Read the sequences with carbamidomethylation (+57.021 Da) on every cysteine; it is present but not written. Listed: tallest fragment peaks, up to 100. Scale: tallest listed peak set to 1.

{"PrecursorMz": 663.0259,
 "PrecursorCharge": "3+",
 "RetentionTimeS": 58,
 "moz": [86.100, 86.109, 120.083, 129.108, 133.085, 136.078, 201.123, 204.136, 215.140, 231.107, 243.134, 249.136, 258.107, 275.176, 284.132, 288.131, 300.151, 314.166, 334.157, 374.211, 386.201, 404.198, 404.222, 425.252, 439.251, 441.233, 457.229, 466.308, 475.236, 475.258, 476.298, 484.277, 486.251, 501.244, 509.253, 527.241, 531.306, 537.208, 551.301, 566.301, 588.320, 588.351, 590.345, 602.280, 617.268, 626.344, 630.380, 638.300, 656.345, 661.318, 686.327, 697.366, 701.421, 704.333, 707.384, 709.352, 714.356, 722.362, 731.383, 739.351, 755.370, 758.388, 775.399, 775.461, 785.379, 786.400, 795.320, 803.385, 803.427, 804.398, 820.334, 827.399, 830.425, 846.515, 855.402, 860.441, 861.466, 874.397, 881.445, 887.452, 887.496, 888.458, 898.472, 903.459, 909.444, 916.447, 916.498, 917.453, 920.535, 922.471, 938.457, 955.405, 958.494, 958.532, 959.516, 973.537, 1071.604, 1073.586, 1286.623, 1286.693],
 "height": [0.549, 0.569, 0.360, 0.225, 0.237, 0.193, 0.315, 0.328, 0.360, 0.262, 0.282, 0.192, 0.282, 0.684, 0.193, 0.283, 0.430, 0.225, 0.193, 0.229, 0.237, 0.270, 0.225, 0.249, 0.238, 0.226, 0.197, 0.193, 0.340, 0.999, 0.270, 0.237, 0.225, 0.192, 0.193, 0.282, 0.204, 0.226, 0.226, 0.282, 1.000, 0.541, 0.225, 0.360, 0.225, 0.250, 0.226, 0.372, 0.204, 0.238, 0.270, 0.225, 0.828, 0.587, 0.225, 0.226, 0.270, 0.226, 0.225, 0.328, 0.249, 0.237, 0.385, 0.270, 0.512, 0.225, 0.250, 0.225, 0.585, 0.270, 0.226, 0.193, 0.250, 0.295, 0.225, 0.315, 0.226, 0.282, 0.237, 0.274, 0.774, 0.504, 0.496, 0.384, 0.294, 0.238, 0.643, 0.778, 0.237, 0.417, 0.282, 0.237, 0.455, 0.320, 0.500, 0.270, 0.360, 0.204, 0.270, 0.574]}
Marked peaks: no ion series assigned
What it could be: none found

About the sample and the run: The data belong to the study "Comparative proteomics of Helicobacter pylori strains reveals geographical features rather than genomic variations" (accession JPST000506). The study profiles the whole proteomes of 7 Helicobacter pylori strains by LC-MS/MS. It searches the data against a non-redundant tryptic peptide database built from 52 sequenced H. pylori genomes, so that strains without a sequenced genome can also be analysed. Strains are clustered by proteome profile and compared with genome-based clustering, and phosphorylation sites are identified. Recorded for this sample: organism: Helicobacter pylori. enzyme=trypsin.